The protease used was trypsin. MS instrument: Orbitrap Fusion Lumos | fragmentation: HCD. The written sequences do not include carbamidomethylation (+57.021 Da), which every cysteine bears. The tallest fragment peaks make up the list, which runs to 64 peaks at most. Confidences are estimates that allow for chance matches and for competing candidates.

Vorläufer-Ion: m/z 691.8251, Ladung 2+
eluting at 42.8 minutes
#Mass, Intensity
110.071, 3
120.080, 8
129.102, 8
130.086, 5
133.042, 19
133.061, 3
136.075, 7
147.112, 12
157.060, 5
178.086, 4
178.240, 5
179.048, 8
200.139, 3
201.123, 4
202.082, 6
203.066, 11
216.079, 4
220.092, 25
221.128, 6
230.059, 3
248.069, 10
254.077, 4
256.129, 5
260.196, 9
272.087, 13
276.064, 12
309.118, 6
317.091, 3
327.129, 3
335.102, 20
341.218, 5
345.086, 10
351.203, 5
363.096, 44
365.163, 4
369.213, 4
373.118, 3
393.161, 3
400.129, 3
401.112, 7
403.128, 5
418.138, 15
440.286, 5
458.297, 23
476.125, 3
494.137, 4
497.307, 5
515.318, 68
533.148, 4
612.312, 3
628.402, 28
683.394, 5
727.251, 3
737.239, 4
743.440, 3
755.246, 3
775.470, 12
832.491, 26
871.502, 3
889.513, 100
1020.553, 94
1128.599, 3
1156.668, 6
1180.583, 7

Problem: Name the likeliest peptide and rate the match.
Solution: SN[Deamidated]CMGGFIGPTIK
Confidence in the match: high

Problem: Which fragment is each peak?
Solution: 889.513 is y9+; 1020.553 is y10+; 515.318 is y5+; 363.096 is b3+; 628.402 is y6+; 832.491 is y8+; 458.297 is y4+; 335.102 is a3+; 133.042 is Imm-C(cam); 276.064 is int. N[Deamidated]C; 775.470 is y7+; 147.112 is y1+; 203.066 is b2+; 248.069 is int. N[Deamidated]C-CO; 345.086 is b3-H2O+; 260.196 is y2+; 129.102 is y1-H2O+; 120.080 is Imm-F; 1180.583 is y11+; 440.286 is y4-H2O+; 256.129 is int. GPT; 130.086 is y1-NH3+; 497.307 is y5-H2O+; 494.137 is b4+; 737.239 is b7-H2O+; 533.148 is b5-H2O+; 369.213 is int. IGPT; 755.246 is b7+; 476.125 is b4-H2O+; 727.251 is a7+; 871.502 is y9-H2O+; 393.161 is int. MGGF

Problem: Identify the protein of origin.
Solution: Uncharacterized protein (CTM62_04450, A0A2D3M3Q3), residues 48 to 60.

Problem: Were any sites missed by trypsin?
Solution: Missed sites: 0.